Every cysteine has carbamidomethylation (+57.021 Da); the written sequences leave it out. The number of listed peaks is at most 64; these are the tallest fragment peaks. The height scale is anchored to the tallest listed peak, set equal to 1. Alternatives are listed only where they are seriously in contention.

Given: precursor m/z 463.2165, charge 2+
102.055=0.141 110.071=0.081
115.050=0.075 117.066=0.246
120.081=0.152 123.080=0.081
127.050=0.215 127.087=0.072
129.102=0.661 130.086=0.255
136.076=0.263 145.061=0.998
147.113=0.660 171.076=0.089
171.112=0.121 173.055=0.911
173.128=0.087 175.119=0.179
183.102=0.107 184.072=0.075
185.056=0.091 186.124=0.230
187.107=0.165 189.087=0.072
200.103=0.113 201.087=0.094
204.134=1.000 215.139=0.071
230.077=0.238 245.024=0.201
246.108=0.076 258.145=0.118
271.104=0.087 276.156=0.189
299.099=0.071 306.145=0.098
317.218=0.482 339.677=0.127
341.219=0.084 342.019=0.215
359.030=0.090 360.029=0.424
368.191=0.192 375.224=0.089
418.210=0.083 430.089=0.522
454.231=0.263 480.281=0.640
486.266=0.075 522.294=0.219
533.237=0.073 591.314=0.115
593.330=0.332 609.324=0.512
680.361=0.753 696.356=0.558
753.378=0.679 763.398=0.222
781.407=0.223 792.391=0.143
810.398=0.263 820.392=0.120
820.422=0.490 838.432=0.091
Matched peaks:
147.11 y1 +K
204.13 y2 +G
317.22 y3 +L
480.28 y4 +Y
609.32 y5 +E
696.36 y6 +S
753.38 y7 +G
810.40 y8 +G
173.06 b2 +DG
230.08 b3 +G
129.10 y1-H2O
130.09 y1-NH3
186.12 y2-H2O
187.11 y2-NH3
591.31 y5-H2O
339.68 y6-H2O 2+
368.19 y7-H2O 2+
792.39 y8-H2O
299.10 b4-H2O
145.06 a2
115.05 internal GG
171.11 internal LG
102.06 imm(E)
136.08 imm(Y)
Match: DGGSEYLGK
Reliability: 99%
Not ruled out: -
PTMs: none
Monoisotopic mass: 924.4189 Da
Precursor error: -0.5 ppm
Bond coverage: 8 of 8
Measured neutral mass: 924.418 Da
Order not shown by the fragments: none

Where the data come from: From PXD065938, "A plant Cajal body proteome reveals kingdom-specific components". Biological source: Nicotiana benthamiana. The study isolates plant Cajal bodies from Nicotiana benthamiana leaves by fluorescence-activated nuclei and particle sorting of coilin-GFP-labelled particles and profiles them by label-free proteomics against nuclear input and negative-control samples. TurboID proximity labelling with Cajal body proteins as baits, against free TurboID, complements the isolated proteome. The deposited runs are search-engine peak list partitions, each pooling spectra from all samples of one experiment. The sample: material: leaf nuclear fractions and isolated Cajal bodies; extract: fluorescence-activated sorted nuclei and particles, crosslink reversed; method: label-free, Orbitrap Exploris 480, top20 HCD; pooled peak list. The sample was digested using trypsin. Processing: isotope clusters collapsed and converted to charge 1; other peaks left as measured.